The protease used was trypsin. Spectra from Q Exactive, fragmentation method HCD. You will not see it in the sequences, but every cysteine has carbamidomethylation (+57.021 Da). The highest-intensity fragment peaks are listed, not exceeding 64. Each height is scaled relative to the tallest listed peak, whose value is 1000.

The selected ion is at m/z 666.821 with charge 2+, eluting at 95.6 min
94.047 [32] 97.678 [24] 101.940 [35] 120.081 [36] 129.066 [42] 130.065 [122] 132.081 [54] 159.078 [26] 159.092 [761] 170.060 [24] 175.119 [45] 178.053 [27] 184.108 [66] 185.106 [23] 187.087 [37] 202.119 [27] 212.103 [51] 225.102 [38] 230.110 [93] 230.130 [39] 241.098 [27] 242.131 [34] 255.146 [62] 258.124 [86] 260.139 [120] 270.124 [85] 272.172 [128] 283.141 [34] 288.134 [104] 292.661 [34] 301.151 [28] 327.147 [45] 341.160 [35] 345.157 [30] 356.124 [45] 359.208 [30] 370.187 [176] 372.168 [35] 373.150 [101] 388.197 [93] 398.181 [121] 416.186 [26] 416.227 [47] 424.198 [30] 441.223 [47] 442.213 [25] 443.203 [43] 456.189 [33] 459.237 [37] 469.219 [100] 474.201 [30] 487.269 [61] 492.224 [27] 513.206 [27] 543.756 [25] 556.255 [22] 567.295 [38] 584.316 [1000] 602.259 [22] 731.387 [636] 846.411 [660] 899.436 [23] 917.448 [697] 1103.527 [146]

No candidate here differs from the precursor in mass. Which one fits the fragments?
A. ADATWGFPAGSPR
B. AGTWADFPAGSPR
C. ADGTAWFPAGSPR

Choose B, AGTWADFPAGSPR. In terms of matched b and y ions, the counts are 9 for A, 14 for B and 12 for C.

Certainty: 99%
Fragment annotation: 175.119 [y1] | 272.172 [y2] | 359.208 [y3] | 416.227 [y4] | 487.269 [y5] | 584.316 [y6] | 292.661 [y6^2] | 731.387 [y7] | 846.411 [y8] | 917.448 [y9] | 1103.527 [y10] | 129.066 [b2] | 230.110 [b3] | 602.259 [b6] | 255.146 [y2-17] | 567.295 [y6-17] | 899.436 [y9-18] | 543.756 [y10-17^2] | 212.103 [b3-18] | 398.181 [b4-18] | 469.219 [b5-18] | 202.119 [a3] | 159.078 [int GT] | 230.130 [int WA-28] | 258.124 [int WA] | 260.139 [int TW-28] | 270.124 [int TW-18] | 288.134 [int TW] | 327.147 [int GTW-18] | 345.157 [int GTW] | 373.150 [int WAD] | 474.201 [int TWAD] | 120.081 [imm F] | 159.092 [imm W]